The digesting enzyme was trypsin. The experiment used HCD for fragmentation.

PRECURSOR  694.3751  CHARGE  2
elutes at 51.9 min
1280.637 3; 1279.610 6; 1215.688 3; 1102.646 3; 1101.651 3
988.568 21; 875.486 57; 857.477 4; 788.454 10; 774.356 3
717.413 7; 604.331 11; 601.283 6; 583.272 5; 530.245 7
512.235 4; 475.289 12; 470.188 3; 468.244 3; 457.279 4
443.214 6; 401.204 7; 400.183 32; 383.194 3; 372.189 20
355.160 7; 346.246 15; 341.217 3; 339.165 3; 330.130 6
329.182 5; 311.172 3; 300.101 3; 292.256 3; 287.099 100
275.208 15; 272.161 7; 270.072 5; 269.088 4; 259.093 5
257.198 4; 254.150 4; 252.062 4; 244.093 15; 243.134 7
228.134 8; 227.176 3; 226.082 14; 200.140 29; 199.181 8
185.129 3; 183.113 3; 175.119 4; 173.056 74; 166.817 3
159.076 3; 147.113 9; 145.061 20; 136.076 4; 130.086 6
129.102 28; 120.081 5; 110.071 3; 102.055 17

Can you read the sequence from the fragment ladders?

Precursor record: m/z 694.3751 | charge 2+ | neutral mass 1386.736 Da.

y ions, from the C-terminus, starting at water plus a proton (19.018):
y1 147.113: +128.095 = K
y2 275.208: +128.095 = K
y3 346.246: +71.038 = A
y4 475.289: +129.043 = E
y5 604.331: +129.042 = E
y6 717.413: +113.082 = L/I
y7 788.454: +71.041 = A
y8 875.486: +87.032 = S
y9 988.568: +113.082 = L/I
y10 1101.651: +113.083 = L/I
y11 1215.688: +114.037 = N
Taking the last y ion from MH+ leaves 172.05 = perhaps D + G (order unknown)

b series, reading in from the N-terminus, initial value a proton (1.007):
b(n) 173.056: +172.049 = perhaps D + G (order unknown)
b(n) 287.099: +114.043 = N
b(n) 400.183: +113.084 = L/I

Putting the steps together: <gap 172.049>NLLSALEEAKK. This is not a full sequence. Leu and Ile weigh the same, so both are written L.

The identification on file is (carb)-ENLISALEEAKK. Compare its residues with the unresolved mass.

Gap 172.049 -> (carb)-E (172.048)
Peptide mass: 1386.735 Da (calculated).

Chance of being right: 99%
Ions assigned: {"287.10": "b2", "173.06": "b1", "875.49": "y8", "400.18": "b3", "200.14": "internal AK", "129.10": "y1-H2O", "988.57": "y9", "145.06": "a1", "372.19": "a3", "102.06": "Imm-E", "275.21": "y2", "346.25": "y3", "475.29": "y4", "604.33": "y5", "788.45": "y7", "147.11": "y1", "228.13": "internal NL", "199.18": "internal LI-CO", "717.41": "y6", "243.13": "internal LE", "272.16": "internal ISA", "401.20": "internal SALE", "130.09": "y1-NH3", "443.21": "internal ALEE", "330.13": "internal EEA", "583.27": "b5-NH3", "270.07": "b2-NH3", "259.09": "internal EE", "329.18": "internal EAK", "457.28": "y4-H2O", "254.15": "internal ISA-H2O", "857.48": "y8-H2O", "257.20": "y2-H2O", "269.09": "b2-H2O", "159.08": "internal SA", "1215.69": "y11", "185.13": "internal AL", "311.17": "internal EAK-H2O", "341.22": "internal NLI", "1102.65": "y10 iso1", "1101.65": "y10", "227.18": "internal LI"}